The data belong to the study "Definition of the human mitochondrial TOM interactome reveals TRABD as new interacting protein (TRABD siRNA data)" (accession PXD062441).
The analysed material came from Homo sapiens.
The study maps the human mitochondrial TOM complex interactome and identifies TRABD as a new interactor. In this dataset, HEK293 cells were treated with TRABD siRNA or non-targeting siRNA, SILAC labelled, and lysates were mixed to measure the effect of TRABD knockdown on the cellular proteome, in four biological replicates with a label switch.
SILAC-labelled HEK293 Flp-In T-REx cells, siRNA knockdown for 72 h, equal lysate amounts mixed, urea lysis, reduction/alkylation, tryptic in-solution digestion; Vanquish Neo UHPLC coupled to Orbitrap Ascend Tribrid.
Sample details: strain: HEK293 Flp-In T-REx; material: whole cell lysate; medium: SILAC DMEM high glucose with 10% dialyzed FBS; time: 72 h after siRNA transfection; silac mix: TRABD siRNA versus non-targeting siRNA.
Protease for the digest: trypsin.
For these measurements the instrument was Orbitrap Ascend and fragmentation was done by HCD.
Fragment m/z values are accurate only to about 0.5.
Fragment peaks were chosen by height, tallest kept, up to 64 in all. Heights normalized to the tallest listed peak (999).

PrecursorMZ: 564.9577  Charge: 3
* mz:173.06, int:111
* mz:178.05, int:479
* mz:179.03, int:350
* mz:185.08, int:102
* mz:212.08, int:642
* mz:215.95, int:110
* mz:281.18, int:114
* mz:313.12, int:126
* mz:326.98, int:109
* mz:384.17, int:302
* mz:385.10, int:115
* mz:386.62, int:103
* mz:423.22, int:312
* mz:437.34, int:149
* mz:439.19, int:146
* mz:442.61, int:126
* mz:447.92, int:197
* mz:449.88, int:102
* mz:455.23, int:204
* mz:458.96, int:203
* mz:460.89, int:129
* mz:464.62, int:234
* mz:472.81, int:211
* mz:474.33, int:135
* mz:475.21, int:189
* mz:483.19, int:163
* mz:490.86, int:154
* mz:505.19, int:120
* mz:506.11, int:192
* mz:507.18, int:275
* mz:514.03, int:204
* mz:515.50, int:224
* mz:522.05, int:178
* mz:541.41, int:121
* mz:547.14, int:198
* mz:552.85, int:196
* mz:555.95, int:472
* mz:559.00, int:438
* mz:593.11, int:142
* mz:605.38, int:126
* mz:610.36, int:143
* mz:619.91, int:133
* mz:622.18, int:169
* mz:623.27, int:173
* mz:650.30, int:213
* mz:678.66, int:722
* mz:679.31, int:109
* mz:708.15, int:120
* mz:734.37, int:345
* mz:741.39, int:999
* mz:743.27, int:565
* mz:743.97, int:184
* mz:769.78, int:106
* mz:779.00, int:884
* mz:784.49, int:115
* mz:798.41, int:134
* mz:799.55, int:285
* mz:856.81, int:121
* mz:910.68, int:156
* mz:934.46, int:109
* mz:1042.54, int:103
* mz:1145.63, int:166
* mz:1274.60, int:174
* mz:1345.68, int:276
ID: K[+8.0142]AEGGGGGGR[+10.0083]PGAPAAGDGK[+8.0142] (confidence 0.99)
Elemental formula: C49[13C]18H111N17[15N]8O25; Calculated monoisotopic mass: 1691.8550 Da; Explained intensity: 49%; Cleavages seen: 11 of 19; Precursor neutral mass: 1691.851 Da; Residues whose order the peaks leave open: P11-A13, P14-A15, G19-K20
Fragment annotation: {"y2": 212.08, "y3": 326.98, "y4": 384.17, "b10++": 423.22, "b16+++ or y5-H2O": 437.34, "y5": 455.23, "y13-H2O++": 555.95, "precursor-H2O+++": 559.00, "y7-H2O or b8-NH3": 605.38, "b15++": 619.91, "b8 or y15++": 622.18, "y7": 623.27, "y16++": 650.30, "y17++": 678.66, "b9": 679.31, "y9-NH3 or y18-H2O++": 734.37, "b18++": 741.39, "y18++": 743.27, "b19++ or y19-H2O++": 769.78, "y19++": 779.00}